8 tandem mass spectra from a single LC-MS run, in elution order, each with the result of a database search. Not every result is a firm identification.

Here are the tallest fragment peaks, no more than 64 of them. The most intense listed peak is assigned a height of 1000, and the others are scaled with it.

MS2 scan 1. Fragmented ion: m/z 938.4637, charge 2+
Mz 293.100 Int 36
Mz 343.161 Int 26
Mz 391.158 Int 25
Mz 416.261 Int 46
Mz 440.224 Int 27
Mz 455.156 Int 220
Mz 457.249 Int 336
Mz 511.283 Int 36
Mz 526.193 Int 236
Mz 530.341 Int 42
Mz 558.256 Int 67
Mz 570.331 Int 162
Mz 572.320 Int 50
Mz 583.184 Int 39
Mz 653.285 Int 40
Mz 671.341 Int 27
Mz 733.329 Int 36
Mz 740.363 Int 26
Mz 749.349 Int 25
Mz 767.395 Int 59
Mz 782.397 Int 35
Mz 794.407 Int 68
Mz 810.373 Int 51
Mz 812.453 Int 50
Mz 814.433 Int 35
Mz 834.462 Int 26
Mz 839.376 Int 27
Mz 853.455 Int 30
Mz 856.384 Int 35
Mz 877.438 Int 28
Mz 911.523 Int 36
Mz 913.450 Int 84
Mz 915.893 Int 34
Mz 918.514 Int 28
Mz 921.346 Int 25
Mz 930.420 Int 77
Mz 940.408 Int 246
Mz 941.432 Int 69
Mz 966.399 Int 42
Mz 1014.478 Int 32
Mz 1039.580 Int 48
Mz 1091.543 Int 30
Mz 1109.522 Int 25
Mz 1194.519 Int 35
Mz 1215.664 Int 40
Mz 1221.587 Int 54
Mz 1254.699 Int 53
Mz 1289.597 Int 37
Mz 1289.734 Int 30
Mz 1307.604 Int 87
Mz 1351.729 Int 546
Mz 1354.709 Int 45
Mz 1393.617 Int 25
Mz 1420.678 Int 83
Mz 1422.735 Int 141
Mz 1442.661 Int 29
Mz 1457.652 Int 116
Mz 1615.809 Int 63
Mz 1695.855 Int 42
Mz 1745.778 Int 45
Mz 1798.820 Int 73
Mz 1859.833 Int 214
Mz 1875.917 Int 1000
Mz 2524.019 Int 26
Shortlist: {"NEVQSLNQEM(ox)ASLLQR": "fairly confident"}
Precursor mass error: -1.5 ppm
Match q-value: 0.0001
Peaks accounted for:
343.161 b(3)
416.261 y(3)
558.256 b(5)
671.341 b(6)
767.395 y(13)++
834.462 y(7)
913.450 b(8)
1091.543 y(9)
1442.661 b(13)-H2O
1615.809 y(14)-NH3

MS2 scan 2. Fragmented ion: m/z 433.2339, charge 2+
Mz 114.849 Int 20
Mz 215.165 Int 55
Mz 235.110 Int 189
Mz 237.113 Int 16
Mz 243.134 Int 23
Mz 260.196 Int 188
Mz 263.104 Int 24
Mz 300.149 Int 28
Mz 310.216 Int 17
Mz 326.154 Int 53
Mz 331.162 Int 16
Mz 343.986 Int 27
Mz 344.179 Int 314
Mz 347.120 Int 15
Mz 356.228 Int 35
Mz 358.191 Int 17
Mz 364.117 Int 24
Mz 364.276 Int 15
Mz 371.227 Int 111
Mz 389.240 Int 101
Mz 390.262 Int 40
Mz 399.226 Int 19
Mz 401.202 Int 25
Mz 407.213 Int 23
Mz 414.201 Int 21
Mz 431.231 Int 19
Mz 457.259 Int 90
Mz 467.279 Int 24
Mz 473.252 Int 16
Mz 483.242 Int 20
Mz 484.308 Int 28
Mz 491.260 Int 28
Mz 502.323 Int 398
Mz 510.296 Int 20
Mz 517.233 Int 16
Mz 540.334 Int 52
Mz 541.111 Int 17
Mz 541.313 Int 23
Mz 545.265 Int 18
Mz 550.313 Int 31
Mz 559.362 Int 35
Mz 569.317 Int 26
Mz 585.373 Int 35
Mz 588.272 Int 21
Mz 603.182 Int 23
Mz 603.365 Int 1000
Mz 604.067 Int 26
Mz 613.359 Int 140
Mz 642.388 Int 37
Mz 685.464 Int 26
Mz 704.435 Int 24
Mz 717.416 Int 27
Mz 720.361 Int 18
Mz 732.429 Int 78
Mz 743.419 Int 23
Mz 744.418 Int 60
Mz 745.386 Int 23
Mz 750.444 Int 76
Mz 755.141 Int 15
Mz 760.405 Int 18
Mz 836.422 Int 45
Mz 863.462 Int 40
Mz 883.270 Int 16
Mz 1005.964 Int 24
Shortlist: {"DFTLELK": "confident"}
Precursor mass error: -7.0 ppm
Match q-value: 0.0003
Peaks accounted for:
235.110 a(2)
243.134 LE internal
260.196 y(2)
263.104 b(2)
344.179 TLE internal
371.227 y(3)-H2O
389.240 y(3)
484.308 y(4)-H2O
502.323 y(4)
588.272 b(5)-H2O
603.365 y(5)
732.429 y(6)-H2O
750.444 y(6)

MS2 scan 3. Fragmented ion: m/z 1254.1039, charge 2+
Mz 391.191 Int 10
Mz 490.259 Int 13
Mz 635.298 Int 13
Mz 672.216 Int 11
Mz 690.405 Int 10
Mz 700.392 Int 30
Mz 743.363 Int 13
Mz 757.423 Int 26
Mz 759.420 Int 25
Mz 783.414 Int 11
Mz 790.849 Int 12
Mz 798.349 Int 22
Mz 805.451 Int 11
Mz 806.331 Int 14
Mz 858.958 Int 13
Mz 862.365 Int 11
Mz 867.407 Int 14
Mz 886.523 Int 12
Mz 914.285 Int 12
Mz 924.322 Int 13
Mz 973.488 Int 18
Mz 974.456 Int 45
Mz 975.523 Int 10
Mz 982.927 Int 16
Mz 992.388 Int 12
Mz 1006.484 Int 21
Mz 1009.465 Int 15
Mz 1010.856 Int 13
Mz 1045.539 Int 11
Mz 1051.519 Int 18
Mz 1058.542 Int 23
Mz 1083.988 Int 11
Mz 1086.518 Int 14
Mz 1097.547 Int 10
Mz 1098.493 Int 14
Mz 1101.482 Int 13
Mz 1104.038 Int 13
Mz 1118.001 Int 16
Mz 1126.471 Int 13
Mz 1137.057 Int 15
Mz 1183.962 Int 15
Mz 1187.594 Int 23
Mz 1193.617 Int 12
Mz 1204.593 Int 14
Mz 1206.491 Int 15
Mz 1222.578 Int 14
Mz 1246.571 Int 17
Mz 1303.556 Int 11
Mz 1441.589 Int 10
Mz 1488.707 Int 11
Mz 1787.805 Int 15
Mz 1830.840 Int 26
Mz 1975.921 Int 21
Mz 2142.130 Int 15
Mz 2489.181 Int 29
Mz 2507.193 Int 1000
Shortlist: {"SM(ox)ADVLGDGGNSSLTISEGPIVSER": "fairly confident"}
Precursor mass error: +3.0 ppm
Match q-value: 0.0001
Peaks accounted for:
391.191 y(3)
490.259 y(4)
700.392 y(6)
757.423 y(7)
862.365 b(9)
973.488 y(9)
1137.057 y(23)++

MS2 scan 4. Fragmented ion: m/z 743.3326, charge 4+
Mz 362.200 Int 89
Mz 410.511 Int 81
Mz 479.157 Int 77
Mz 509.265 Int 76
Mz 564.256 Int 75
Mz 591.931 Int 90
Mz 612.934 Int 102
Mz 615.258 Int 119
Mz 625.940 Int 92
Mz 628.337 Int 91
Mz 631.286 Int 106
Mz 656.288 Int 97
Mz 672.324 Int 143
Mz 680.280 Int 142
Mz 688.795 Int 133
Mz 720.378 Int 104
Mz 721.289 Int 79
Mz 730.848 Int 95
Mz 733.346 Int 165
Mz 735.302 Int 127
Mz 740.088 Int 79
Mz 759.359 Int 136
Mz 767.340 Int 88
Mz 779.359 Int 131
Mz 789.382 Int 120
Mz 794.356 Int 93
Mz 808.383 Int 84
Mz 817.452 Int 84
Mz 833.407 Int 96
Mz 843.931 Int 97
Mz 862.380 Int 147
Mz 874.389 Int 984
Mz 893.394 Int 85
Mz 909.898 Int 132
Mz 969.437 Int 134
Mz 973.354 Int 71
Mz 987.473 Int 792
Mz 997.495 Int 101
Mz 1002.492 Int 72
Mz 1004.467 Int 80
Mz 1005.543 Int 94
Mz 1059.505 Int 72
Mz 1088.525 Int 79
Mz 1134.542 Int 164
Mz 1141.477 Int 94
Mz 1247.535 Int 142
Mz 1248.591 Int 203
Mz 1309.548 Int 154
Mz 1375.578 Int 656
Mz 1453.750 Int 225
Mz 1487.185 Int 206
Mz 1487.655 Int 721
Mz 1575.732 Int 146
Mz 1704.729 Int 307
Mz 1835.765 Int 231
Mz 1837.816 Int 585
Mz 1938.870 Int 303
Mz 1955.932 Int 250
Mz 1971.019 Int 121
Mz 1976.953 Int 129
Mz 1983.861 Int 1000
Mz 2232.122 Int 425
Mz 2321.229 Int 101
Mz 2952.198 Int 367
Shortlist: {"HSTGGTNKDYADGAISM(ox)NFLDSYFSQK": "fairly confident"}
Precursor mass error: -4.2 ppm
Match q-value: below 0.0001
Peaks accounted for:
362.200 y(3)
509.265 y(4)
612.934 b(18)+++
615.258 b(12)-H2O++
672.324 y(5)
759.359 y(6)
779.359 b(16)-H2O++
789.382 y(13)-H2O++
874.389 y(7)
909.898 b(18)-H2O++
987.473 y(8)
1134.542 y(9)
1141.477 b(22)-NH3++
1247.535 b(12)
1248.591 y(10)
1375.578 b(14)
1575.732 b(16)
1704.729 b(17)-H2O
1983.861 b(19)

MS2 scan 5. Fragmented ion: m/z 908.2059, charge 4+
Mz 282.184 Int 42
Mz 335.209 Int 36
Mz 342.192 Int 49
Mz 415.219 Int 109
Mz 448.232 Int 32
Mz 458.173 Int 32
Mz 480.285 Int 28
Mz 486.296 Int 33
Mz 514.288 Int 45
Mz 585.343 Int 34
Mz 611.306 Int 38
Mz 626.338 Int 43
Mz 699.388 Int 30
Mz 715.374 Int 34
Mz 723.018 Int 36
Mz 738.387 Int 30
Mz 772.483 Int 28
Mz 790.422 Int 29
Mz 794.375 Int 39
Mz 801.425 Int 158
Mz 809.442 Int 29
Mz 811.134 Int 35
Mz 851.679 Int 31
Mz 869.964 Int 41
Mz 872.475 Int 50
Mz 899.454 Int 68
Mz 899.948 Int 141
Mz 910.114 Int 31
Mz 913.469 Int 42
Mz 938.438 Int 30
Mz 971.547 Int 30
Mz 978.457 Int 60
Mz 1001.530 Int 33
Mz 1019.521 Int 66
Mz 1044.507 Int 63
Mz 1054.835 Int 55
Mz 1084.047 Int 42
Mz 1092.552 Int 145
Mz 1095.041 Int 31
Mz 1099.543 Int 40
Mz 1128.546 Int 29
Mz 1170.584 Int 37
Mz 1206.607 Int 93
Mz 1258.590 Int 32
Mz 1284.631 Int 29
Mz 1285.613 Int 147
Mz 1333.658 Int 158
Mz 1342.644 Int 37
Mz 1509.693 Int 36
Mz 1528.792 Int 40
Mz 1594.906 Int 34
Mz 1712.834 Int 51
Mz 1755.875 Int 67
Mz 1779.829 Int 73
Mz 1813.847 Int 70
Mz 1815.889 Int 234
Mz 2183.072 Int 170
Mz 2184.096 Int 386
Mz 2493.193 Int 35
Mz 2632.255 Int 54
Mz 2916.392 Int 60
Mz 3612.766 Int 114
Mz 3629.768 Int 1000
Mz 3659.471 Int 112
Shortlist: {"LDKLNNQSFGTDLPLVDHQVEEHNIFHNEVK": "tentative"}
Peaks accounted for:
448.232 b(8)-H2O++
626.338 y(5)
869.964 b(16)-NH3++
913.469 b(8)
978.457 y(16)-H2O++
1084.047 y(18)-NH3++
1092.552 y(18)++
1099.543 b(10)-H2O
1206.607 y(20)++
1285.613 y(22)++
1333.658 b(12)
2184.096 y(18)
2493.193 b(22)

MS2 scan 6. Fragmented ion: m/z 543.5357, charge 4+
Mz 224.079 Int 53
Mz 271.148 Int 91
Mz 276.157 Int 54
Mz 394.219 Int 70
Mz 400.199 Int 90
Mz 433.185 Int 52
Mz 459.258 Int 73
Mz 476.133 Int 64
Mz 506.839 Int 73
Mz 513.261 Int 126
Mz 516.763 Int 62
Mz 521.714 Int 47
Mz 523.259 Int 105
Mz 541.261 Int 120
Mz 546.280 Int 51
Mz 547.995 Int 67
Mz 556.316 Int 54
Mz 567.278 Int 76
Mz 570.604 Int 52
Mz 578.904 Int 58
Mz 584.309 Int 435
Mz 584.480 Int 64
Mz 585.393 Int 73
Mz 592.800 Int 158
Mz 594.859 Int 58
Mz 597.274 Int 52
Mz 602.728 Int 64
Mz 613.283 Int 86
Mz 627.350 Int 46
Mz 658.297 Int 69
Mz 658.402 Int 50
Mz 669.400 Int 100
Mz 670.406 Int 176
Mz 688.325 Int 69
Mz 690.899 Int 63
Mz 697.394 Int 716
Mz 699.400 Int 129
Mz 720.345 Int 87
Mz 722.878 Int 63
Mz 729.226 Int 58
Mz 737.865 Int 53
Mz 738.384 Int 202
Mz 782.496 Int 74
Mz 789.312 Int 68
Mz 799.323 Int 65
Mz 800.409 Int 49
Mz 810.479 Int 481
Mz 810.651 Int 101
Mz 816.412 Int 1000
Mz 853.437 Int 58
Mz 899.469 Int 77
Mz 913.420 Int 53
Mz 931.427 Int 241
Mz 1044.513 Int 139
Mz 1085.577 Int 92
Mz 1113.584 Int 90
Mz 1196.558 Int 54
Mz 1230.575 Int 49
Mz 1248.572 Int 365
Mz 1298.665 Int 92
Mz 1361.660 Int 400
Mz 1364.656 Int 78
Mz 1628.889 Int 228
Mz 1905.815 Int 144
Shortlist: {"NRELAILLGM(ox)LDPAEKDEK": "confident"}
Precursor mass error: -7.7 ppm
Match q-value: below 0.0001
Peaks accounted for:
271.148 b(2)
276.157 y(2)
400.199 b(3)
541.261 PAEKD internal
556.316 a(5)
567.278 b(5)-NH3
584.309 b(5)
669.400 a(6)
697.394 b(6)
737.865 y(13)++
810.479 b(7)
816.412 y(7)
913.420 y(8)-H2O
931.427 y(8)
1044.513 y(9)
1230.575 y(11)-H2O
1248.572 y(11)
1361.660 y(12)

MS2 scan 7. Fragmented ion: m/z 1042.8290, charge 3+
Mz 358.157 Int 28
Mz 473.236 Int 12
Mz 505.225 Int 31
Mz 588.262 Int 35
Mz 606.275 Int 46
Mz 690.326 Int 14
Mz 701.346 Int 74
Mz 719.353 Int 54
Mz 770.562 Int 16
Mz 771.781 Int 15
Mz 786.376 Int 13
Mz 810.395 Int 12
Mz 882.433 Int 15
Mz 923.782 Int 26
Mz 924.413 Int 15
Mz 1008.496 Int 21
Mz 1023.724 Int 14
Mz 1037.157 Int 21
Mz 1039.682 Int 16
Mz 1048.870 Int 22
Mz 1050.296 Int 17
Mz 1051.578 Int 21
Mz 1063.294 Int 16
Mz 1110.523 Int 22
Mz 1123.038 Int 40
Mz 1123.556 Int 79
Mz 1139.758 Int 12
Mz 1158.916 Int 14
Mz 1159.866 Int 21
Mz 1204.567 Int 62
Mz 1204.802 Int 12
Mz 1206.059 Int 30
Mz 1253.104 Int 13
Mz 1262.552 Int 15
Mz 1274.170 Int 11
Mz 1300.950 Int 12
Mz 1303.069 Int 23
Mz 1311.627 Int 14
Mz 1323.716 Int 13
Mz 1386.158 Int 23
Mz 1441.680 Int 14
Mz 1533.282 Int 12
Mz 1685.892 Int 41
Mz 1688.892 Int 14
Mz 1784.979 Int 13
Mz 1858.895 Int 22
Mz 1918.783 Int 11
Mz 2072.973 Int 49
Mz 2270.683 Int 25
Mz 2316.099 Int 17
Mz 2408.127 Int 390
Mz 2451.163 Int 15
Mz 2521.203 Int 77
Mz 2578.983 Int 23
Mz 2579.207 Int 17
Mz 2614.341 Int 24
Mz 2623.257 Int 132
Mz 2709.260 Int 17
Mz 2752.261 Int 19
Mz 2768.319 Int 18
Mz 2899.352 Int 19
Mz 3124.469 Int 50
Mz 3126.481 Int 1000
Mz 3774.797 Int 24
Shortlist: {"DLEFTIYDDDDVSPFLEGLEERPQRK": "fairly confident"}
Precursor mass error: -5.7 ppm
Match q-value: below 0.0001
Peaks accounted for:
358.157 b(3)
505.225 b(4)
588.262 b(5)-H2O
606.275 b(5)
701.346 b(6)-H2O
719.353 b(6)
882.433 b(7)
923.782 y(23)+++
1037.157 parent-NH3+++
1123.038 y(19)++
1204.567 y(20)++
1311.627 y(22)++
1685.892 y(14)
1784.979 y(15)
2408.127 y(20)
2521.203 y(21)
2752.261 y(23)-NH3
3126.481 parent

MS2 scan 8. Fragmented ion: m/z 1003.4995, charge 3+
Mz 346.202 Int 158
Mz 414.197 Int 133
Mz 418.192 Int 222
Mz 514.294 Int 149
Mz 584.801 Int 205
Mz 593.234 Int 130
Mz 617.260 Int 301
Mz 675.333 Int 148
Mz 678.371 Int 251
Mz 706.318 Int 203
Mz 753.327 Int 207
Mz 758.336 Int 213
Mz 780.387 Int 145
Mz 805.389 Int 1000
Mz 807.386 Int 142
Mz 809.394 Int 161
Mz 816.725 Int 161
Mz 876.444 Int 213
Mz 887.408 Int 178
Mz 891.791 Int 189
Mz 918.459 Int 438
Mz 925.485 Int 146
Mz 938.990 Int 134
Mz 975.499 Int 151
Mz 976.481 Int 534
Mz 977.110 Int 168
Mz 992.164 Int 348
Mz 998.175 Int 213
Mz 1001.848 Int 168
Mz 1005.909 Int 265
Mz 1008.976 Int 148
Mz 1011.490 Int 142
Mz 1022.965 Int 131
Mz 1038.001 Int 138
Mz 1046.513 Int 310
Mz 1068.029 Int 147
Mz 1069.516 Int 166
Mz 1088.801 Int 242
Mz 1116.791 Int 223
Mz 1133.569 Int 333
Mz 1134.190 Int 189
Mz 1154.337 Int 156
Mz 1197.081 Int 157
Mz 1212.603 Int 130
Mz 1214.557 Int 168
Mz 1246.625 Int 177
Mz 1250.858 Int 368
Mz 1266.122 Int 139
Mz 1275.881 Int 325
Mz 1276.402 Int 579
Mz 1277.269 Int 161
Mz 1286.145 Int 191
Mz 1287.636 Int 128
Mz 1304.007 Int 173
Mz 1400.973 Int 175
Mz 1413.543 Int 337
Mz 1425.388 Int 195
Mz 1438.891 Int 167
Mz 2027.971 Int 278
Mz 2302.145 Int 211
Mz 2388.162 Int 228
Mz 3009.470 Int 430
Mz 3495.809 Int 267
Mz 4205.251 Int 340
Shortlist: {"YM(ox)NPAIVAPDAFDIIDLSAGGQLTTDQR": "fairly confident"}
Precursor mass error: +5.6 ppm
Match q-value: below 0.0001
Peaks accounted for:
593.234 b(5)
706.318 b(6)
805.389 b(7)
876.444 b(8)
918.459 y(8)
925.485 y(17)++
975.499 y(9)
1046.513 y(10)
1133.569 y(11)
1246.625 y(12)

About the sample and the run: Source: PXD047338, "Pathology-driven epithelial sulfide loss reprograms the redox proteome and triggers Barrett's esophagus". Sample source (organism): Homo sapiens. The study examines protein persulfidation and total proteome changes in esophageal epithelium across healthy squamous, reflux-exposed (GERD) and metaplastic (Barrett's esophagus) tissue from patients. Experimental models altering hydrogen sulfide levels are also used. The sample: material: esophageal biopsy. The digest was prepared with trypsin. Acquisition was done on timsTOF Pro 2.